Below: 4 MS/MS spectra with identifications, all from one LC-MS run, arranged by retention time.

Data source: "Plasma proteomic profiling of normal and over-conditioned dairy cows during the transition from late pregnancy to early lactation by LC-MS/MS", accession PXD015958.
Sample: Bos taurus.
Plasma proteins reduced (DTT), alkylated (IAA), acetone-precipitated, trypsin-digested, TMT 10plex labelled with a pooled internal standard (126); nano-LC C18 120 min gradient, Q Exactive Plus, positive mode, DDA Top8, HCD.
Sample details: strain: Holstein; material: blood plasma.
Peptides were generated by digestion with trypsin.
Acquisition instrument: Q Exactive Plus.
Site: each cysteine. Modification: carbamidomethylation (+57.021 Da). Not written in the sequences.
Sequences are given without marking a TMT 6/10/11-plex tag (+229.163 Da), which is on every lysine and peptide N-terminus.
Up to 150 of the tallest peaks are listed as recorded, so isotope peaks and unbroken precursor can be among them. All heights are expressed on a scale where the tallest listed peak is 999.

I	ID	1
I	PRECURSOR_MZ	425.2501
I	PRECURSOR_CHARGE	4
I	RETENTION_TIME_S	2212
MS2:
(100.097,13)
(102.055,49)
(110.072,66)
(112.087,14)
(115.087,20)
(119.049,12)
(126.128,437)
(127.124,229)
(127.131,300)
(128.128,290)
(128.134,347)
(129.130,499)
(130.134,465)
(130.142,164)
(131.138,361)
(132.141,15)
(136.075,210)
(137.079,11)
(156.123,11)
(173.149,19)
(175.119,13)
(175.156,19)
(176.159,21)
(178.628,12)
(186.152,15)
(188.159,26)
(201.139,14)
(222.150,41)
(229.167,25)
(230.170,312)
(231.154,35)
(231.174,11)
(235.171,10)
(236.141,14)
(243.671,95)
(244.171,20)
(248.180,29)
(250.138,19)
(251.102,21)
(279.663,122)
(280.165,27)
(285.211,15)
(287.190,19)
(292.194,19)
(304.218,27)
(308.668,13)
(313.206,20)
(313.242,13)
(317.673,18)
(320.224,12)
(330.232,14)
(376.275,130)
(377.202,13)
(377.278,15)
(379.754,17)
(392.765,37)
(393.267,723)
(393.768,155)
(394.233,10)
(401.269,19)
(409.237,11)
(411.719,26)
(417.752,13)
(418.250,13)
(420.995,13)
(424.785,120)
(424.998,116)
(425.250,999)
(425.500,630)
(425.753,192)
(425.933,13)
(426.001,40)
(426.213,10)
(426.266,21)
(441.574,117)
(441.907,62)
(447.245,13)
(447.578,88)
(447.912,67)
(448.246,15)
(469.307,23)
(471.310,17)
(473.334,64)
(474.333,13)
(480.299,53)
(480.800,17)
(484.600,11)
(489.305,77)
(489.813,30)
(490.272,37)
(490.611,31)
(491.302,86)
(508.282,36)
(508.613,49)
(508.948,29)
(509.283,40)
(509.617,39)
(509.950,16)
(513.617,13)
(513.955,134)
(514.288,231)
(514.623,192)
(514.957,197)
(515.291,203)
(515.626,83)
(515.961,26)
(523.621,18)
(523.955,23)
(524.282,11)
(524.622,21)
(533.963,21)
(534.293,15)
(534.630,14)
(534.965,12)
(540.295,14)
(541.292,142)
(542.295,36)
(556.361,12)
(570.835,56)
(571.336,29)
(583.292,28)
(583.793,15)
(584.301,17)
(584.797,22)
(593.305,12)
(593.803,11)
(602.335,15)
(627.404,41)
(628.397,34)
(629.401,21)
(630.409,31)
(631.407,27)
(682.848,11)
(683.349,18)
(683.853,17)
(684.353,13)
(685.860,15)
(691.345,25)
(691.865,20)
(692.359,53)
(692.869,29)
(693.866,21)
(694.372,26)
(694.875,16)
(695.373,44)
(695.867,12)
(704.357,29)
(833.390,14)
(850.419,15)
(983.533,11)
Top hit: GRDYEKDK (confidence 99%)
Modified residues: only the fixed ones; Chemical formula: C66[13C]12H127N16[15N]3O22; Mass error: -0.2 ppm
Annotation: y1 at 376.28, y2 at 491.30, y4^2 at 489.31, y5^2 at 570.84, b1 at 287.19, b2^2 at 222.15, b3^2 at 279.66, b5 at 850.42, b7^3 at 441.57, y4-H2O^2 at 480.30, b3-NH3 at 541.29, b4-NH3 at 704.36, b5-NH3 at 833.39, parent-NH3^4 at 421.00, parent^4 at 425.25, int. EKD at 602.34, immonium E at 102.06, immonium R-NH3 at 112.09, immonium Y at 136.08, tag ion at 230.17, tag reporter at 126.13, tag reporter at 127.12, tag reporter at 127.13, tag reporter at 128.13, tag reporter at 128.13, tag reporter at 129.13, tag reporter at 130.13, tag reporter at 130.14, tag reporter at 131.14, tag reporter+i at 132.14, immonium Y+i at 137.08, tag ion+i at 231.17, b3^2+i at 280.17, y1+i at 377.28, parent^4+i at 425.50, parent^4+2i at 425.75, parent^4+3i at 426.00, b7^3+i at 441.91, y4-H2O^2+i at 480.80, b3-NH3+i at 542.30, y5^2+i at 571.34

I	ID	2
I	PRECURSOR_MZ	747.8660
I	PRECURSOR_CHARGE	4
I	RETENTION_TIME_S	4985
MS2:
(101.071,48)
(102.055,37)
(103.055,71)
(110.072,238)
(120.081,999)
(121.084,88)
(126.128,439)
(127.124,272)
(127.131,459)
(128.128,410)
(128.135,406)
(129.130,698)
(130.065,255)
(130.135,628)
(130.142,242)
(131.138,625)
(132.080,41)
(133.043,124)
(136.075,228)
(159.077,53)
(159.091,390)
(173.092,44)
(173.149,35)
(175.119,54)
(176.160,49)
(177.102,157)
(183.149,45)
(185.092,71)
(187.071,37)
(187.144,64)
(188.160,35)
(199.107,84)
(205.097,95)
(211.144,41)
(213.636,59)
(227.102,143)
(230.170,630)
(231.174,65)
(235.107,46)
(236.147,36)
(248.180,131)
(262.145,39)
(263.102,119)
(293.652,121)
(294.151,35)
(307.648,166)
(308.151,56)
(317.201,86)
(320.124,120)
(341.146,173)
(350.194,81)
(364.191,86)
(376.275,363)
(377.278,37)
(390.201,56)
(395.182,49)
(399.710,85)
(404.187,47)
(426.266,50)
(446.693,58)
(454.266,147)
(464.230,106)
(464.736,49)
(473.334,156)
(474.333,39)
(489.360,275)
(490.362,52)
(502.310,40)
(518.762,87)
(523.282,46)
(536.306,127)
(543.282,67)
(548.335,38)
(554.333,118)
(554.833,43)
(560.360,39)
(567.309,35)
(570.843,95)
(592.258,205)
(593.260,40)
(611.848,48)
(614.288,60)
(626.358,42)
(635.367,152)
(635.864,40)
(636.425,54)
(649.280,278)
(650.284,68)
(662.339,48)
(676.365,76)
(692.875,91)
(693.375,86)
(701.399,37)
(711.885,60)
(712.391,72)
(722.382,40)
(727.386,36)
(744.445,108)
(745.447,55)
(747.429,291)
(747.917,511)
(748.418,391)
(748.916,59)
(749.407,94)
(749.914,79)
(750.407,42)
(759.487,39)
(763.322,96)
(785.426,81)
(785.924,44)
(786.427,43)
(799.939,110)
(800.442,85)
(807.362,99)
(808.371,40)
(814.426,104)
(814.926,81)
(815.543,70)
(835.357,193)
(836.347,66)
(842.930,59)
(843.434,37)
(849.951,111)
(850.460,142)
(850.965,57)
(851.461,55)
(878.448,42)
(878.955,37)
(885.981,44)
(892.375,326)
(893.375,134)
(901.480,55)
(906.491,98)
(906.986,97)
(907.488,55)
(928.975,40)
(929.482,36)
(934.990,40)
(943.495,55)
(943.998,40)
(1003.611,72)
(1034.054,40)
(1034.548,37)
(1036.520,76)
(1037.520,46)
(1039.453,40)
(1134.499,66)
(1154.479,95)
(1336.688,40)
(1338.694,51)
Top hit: CSDGWGFDATTLDEHGNM(+15.99)LFLK (confidence 90%)
Modified residues: oxidation on M18; Chemical formula: C126[13C]8H200N30[15N]2O41S2; Mass error: +5.0 ppm
Annotation: y1 at 376.28, y2 at 489.36, y3 at 636.43, b1 at 390.20, b3 at 592.26, b4 at 649.28, b5 at 835.36, b6 at 892.38, b7 at 1039.45, b8 at 1154.48, y7-CH4SO at 1003.61, a5 at 807.36, int. GFD at 320.12, immonium E at 102.06, immonium H at 110.07, immonium F at 120.08, immonium C(cam) at 133.04, immonium W at 159.09, tag ion at 230.17, tag reporter at 126.13, tag reporter at 127.12, tag reporter at 127.13, tag reporter at 128.13, tag reporter at 128.14, tag reporter at 129.13, tag reporter at 130.14, tag reporter at 130.14, tag reporter at 131.14, immonium F+i at 121.08, tag ion+i at 231.17, y1+i at 377.28, y2+i at 490.36, b3+i at 593.26, b4+i at 650.28, a5+i at 808.37, b6+i at 893.38

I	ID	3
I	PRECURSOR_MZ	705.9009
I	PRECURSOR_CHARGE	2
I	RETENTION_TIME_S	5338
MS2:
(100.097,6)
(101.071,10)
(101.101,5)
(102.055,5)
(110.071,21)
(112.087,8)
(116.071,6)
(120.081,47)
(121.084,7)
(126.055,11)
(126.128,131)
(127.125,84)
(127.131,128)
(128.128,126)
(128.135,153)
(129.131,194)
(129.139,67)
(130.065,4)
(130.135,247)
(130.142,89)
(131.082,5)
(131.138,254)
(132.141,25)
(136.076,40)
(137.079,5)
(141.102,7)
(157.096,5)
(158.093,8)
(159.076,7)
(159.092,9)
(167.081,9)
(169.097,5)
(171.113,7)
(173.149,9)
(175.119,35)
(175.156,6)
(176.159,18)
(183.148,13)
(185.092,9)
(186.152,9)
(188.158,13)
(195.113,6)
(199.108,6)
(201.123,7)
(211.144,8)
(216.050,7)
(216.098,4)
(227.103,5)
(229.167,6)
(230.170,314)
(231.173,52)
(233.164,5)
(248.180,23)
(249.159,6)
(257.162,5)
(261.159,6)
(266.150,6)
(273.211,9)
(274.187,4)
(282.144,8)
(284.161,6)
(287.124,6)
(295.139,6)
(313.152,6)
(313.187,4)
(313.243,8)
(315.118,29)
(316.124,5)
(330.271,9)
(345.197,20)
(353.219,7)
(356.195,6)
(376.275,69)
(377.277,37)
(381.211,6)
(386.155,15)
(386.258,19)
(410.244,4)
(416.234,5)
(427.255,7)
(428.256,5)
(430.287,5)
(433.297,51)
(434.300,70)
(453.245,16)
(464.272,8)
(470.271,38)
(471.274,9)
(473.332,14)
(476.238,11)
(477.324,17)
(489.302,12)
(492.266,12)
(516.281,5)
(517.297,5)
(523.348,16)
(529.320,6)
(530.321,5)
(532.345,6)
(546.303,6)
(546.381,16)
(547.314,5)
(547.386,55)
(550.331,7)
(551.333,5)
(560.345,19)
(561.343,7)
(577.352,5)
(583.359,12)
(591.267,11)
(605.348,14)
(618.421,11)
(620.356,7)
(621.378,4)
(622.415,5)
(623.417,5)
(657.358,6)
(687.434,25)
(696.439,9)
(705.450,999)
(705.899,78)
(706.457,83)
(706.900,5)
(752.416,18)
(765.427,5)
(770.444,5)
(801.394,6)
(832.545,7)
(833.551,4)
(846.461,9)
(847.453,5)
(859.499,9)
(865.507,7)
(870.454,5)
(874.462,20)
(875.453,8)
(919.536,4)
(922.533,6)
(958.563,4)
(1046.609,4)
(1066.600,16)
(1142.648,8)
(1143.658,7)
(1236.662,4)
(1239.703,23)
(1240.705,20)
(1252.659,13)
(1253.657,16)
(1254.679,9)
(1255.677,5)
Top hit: DFLFLGTNVR (confidence 90%)
Modified residues: only the fixed ones; Chemical formula: C63[13C]4H104N15[15N]O17; Mass error: +0.2 ppm
Annotation: y1 at 175.12, y2 at 274.19, y5 at 546.30, y8 at 919.54, y9 at 1066.60, b1 at 345.20, b2 at 492.27, b3 at 605.35, b4 at 752.42, b5 at 865.51, b6 at 922.53, b9 at 1236.66, y1-NH3 at 158.09, y2-NH3 at 257.16, a2 at 464.27, a3 at 577.35, parent^2 at 705.90, immonium R-NH3 at 112.09, immonium F at 120.08, tag ion at 230.17, tag reporter at 126.13, tag reporter at 127.13, tag reporter at 127.13, tag reporter at 128.13, tag reporter at 128.14, tag reporter at 129.13, tag reporter at 129.14, tag reporter at 130.14, tag reporter at 130.14, tag reporter at 131.14, immonium F+i at 121.08, tag reporter+i at 132.14, tag ion+i at 231.17

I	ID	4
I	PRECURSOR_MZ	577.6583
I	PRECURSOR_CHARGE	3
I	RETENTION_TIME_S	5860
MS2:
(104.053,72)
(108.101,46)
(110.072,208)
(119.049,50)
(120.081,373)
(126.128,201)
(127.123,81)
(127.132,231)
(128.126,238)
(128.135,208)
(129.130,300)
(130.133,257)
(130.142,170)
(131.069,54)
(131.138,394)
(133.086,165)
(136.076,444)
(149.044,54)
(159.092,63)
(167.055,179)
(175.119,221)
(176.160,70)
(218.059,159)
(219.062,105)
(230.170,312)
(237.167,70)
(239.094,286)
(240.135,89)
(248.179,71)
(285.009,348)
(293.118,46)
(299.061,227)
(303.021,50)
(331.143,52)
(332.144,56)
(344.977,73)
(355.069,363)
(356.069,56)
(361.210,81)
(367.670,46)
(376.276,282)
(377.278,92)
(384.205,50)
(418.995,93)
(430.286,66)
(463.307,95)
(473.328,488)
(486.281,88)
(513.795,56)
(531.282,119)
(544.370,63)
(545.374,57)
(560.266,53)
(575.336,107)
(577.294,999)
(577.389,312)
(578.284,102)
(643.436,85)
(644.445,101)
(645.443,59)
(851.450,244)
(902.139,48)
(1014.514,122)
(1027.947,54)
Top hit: MLTFEYMIPK (confidence 99%)
Modified residues: only the fixed ones; Chemical formula: C76[13C]8H133N13[15N]2O19S2; Mass error: -1.3 ppm
Annotation: y1 at 376.28, y2 at 473.33, y2^2 at 237.17, b1 at 361.21, b3 at 575.34, b5 at 851.45, b6 at 1014.51, immonium M at 104.05, immonium F at 120.08, immonium Y at 136.08, tag ion at 230.17, tag reporter at 126.13, tag reporter at 127.12, tag reporter at 127.13, tag reporter at 128.13, tag reporter at 128.14, tag reporter at 129.13, tag reporter at 130.13, tag reporter at 130.14, tag reporter at 131.14, y1+i at 377.28